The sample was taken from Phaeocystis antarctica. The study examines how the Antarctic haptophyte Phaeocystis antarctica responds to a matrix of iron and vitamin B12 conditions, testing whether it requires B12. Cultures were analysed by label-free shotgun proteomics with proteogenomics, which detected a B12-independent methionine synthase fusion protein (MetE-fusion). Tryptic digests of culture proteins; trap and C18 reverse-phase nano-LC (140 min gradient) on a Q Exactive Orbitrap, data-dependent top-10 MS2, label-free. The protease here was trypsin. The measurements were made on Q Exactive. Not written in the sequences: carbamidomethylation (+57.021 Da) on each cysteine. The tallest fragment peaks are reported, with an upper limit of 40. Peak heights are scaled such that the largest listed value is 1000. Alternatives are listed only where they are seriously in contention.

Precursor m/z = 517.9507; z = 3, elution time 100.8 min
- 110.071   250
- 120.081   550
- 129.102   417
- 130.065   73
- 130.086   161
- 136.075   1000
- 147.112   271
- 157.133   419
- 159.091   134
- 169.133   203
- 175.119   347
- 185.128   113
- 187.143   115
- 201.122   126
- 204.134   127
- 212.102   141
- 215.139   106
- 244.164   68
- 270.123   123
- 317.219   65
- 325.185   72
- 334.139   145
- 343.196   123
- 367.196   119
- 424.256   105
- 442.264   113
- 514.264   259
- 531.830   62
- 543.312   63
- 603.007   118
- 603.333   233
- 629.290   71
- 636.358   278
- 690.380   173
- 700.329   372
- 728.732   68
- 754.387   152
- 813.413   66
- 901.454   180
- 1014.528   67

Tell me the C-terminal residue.
That is lysine (K).

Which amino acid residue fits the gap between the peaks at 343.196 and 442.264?
Difference 99.068, in line with valine (V) (residue mass 99.068).

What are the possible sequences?
1. QTIVPSLIADFGYK: 99%

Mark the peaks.
120.081 → imm F
129.102 → y1-H2O
130.086 → y1-NH3
136.075 → imm Y
147.112 → y1
157.133 → internal IA-CO
185.128 → internal IA
187.143 → internal TI-CO
201.122 → internal SL
212.102 → b2-H2O
215.139 → internal TI
325.185 → b3-H2O
334.139 → internal ADF
343.196 → b3
367.196 → y3
424.256 → b4-H2O
442.264 → b4
514.264 → y4
629.290 → y5
700.329 → y6
813.413 → y7